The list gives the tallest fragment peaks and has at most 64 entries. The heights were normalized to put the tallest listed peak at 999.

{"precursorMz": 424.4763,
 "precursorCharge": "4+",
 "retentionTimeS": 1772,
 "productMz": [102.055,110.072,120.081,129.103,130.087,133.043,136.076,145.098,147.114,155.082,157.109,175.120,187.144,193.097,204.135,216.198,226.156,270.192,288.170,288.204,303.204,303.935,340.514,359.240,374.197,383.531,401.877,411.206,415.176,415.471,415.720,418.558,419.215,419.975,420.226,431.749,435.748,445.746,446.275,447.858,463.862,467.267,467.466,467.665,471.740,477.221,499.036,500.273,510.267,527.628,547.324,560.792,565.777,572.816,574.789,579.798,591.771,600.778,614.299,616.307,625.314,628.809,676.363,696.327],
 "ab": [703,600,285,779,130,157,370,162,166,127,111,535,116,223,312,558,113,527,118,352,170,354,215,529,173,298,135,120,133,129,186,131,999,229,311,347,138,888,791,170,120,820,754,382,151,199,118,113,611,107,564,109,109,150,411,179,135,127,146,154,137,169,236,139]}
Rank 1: RLPKEEHEETSAIR, 0.99
Mods: none | Theoretical neutral mass: 1693.8747 Da | Mass error: +0.8 ppm | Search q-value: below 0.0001 | Protein match: SEC24 homolog D, COPII coat complex component (Sec24d, Q6NXL1) | Position in protein: 471-484 | Species: Mus musculus
Explained peaks: 102.055 [imm(E)] | 110.072 [imm(H)] | 157.109 [y1-H2O] | 175.120 [y1] | 226.156 [internal PK] | 270.192 [b2] | 288.204 [y2] | 340.514 [b8³⁺] | 359.240 [y3] | 383.531 [b9³⁺] | 419.975 [prec-H2O⁴⁺] | 420.226 [prec-NH3⁴⁺] | 445.746 [b7²⁺] | 446.275 [y4] | 471.740 [y8²⁺] | 510.267 [b8²⁺] | 547.324 [y5] | 565.777 [b9-H2O²⁺] | 574.789 [b9²⁺] | 591.771 [y10-H2O²⁺] | 600.778 [y10²⁺] | 616.307 [b10-H2O²⁺] | 625.314 [b10²⁺] | 676.363 [y6]

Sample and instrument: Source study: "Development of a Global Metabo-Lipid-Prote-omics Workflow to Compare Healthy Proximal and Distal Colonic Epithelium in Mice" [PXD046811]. Sample species: Mus musculus. Sample details: genotype: wild type; health: healthy. Peptides were produced with trypsin as the protease. Acquisition: HCD on Q Exactive HF-X.